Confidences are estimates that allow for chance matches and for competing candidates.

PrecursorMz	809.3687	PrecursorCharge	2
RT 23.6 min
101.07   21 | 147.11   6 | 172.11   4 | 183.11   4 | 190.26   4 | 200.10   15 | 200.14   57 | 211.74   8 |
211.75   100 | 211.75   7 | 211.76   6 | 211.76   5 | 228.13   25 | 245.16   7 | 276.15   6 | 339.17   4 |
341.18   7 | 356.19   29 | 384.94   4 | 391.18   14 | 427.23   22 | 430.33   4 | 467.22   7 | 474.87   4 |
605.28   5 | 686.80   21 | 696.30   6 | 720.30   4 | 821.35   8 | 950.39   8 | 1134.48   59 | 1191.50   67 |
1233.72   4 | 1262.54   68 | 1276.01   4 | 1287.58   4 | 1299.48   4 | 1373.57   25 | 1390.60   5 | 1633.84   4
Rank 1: NIQAGPSETDDVDEK
ID confidence: 0.99
Also possible: n/a
Mods: none; Chemical formula: C65H104N18O30; Precursor error: +3.9 ppm; Bond coverage: 11 of 14; Organism: Homo sapiens; Observed mass: 1616.723 Da; Order not shown by the fragments: N1-I2, P6-S7, D11-V12
Ion assignments: imm. Q (101.07), y1 (147.11), internal-QA-CO (172.11), internal-QA (200.10), a2 (200.14), b2 (228.13), y2 (276.15), b3-NH3 (339.17), b3 (356.19), y3 (391.18), b4 (427.23), b5-NH3 (467.22), y5 (605.28), y13-H2O++ (686.80), y6 (720.30), y7 (821.35), y8 (950.39), y10 (1134.48), y11 (1191.50), y12 (1262.54), y13-NH3 (1373.57), y13 (1390.60)

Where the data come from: The sample is from Homo sapiens. Recorded for this sample: strain: U2OS; material: cells; extract: SUMO-modified peptides enriched; method: Q Exactive HF, fractionated; fraction: fraction 0. Ions fragmented via HCD.